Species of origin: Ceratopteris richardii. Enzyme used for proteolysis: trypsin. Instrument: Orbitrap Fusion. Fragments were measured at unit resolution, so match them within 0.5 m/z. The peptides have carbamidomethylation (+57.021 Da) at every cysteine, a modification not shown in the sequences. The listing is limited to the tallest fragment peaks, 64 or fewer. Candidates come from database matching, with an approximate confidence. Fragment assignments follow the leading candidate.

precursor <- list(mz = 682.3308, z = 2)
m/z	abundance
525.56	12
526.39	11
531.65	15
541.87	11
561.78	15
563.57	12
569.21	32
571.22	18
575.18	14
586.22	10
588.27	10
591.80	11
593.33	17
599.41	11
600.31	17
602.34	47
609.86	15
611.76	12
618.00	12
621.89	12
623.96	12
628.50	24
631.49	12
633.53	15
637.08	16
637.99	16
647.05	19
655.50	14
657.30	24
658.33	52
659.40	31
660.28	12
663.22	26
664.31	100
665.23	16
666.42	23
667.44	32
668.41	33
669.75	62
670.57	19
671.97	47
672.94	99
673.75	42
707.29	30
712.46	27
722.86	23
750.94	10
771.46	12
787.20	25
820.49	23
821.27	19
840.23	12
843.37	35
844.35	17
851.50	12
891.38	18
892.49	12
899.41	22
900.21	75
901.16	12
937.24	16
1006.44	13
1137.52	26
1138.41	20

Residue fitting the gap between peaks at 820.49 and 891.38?
They sit 70.89 apart, and that matches alanine (A) (residue mass 71.04).

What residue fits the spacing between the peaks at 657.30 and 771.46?
A difference of 114.16 is observed; it matches asparagine (N), residue mass 114.04.

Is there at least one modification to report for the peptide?
No, none.

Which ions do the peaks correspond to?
{"569.21": "y10++", "593.33": "y5+", "657.30": "b6+", "672.94": "p-H2O++", "707.29": "y6+", "771.46": "b7+", "820.49": "y7+", "891.38": "y8+", "892.49": "y8+ M+1", "1006.44": "y9+", "1137.52": "y10+", "1138.41": "y10+ M+1"}

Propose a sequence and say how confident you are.
  ILMDAINDESSR	almost certain

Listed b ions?
b6 and b7.

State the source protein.
Thiamine pyrimidine synthase (KP509_31G009900, A0A8T2QX45), residues 241 to 252.

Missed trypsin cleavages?
Missed cleavages: none.